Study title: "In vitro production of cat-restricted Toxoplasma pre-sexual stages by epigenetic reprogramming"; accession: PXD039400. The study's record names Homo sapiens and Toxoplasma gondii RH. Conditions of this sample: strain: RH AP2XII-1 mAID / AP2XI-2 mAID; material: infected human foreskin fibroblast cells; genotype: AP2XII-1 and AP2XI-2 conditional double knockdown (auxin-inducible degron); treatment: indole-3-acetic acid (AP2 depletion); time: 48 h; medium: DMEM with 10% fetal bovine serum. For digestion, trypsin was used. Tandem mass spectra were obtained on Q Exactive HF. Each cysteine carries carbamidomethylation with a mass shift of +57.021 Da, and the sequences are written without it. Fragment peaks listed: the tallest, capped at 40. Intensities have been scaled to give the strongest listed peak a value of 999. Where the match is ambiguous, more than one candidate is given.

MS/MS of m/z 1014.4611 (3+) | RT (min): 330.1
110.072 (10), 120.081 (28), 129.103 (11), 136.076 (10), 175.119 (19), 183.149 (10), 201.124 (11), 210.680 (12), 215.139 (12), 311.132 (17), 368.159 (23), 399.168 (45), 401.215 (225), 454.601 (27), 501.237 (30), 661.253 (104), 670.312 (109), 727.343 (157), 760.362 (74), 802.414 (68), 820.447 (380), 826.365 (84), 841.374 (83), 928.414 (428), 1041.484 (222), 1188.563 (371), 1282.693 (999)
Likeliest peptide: VVPWDFDFGNDEFDGLFISNGPGDPER, probable
Elemental formula: C139H189N33O45; Calculated monoisotopic mass: 3040.3515 Da; Taxon: Toxoplasma gondii; Order not shown by the fragments: V1-L16, P22-D24, P25-E26
Fragment ions:
110.072 10 ?
120.081 28 F immonium
129.103 11 ?
136.076 10 ?
175.119 19 y1
183.149 10 ?
201.124 11 internal IS
210.680 12 ?
215.139 12 ?
311.132 17 ?
368.159 23 ?
399.168 45 internal PWD
401.215 225 y3
454.601 27 ?
501.237 30 ?
661.253 104 ?
670.312 109 y6
727.343 157 y7
760.362 74 ?
802.414 68 ?
820.447 380 ?
826.365 84 ?
841.374 83 y8
928.414 428 y9
1041.484 222 y10
1188.563 371 y11
1282.693 999 ?